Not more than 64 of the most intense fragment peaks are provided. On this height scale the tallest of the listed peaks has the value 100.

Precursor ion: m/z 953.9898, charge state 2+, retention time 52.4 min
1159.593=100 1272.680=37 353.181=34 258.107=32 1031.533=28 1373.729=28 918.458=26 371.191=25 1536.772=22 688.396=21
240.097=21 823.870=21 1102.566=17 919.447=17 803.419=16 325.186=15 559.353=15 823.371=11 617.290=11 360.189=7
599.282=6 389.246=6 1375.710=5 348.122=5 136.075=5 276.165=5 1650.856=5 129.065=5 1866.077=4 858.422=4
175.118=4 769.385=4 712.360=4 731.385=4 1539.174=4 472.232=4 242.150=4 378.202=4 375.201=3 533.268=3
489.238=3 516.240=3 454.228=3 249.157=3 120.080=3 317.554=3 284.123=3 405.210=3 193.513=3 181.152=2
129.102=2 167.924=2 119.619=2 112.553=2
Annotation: 175.12 = y1+; 276.17 = y2+; 389.25 = y3+; 559.35 = y5+; 688.40 = y6+; 803.42 = y7+; 918.46 = y8+; 1031.53 = y9+; 1102.57 = y10+; 1159.59 = y11+; 1272.68 = y12+; 1373.73 = y13+; 1536.77 = y14+; 258.11 = b2+; 371.19 = b3+; 240.10 = b2-H2O+; 353.18 = b3-H2O+; 516.24 = b4-H2O+; 617.29 = b5-H2O+; 858.42 = b8-H2O+; 129.07 = int GA; 242.15 = int QL; 360.19 = int LYT-H2O; 378.20 = int LYT; 405.21 = int QLY; 136.08 = immonium Y
Peptide: EQLYTLGALDDEGLLTR
Certainty: 0.99
Modified residues: none
Molecular formula: C83H135N21O30
Calculated monoisotopic mass: 1905.9684 Da
Error: -1.7 ppm
Matched intensity: 77%
Backbone bonds with an ion: 14 of 16
Protein: ATP-dependent RNA helicase DHX8 (DHX8, Q14562)
Position in protein: 959-975
Species: Homo sapiens

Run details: Sample origin: Homo sapiens. Acquired with HCD fragmentation.